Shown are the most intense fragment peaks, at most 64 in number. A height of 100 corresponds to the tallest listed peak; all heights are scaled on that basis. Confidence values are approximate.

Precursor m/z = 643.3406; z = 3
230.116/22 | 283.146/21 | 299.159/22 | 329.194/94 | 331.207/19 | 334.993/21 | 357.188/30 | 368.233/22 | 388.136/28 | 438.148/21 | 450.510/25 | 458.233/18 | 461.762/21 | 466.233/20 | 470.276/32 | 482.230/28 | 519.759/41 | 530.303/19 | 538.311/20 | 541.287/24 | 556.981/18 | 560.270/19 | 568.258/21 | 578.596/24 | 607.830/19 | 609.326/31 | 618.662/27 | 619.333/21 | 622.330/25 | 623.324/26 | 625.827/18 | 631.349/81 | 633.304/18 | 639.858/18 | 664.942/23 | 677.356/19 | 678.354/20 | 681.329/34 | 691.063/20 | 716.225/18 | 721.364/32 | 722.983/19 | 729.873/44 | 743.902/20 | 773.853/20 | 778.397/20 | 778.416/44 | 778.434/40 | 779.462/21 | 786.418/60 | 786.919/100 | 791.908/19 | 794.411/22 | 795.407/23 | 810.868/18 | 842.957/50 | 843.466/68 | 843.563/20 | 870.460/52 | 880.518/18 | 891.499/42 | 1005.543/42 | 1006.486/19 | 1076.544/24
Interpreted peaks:
mz,ion
329.194,a2
631.349,y6
843.466,y15 2+ 13C
786.418,b6
842.957,y15 2+
778.416,y7
729.873,y13 2+
1005.543,y9
891.499,y8
721.364,y13-NH3 2+
470.276,b3
357.188,b2
622.330,y11 2+
331.207,y3
677.356,y12-H2O 2+
530.303,y5
Matches: {"(cam)-WILSQTHNIFTQAGVR": 0.90}
Mods: carbamidomethylation on the N-terminus | Chemical formula: C87H134N26O24 | Theoretical neutral mass: 1927.0064 Da | Error: -3.3 ppm | Backbone bonds with an ion: 11 of 15 | Species: Homo sapiens | Measured neutral mass: 1927.000 Da | Order not fixed by the main ion series: S4-Q5, Q12-A13, G14-R16

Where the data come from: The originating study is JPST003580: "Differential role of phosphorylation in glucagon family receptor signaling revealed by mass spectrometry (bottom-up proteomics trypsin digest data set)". Species: Homo sapiens. Experimental condition: strain: FreeStyle 293-F; material: cells; treatment: vehicle (DMSO); time: 10 min. The proteins underwent trypsin digestion.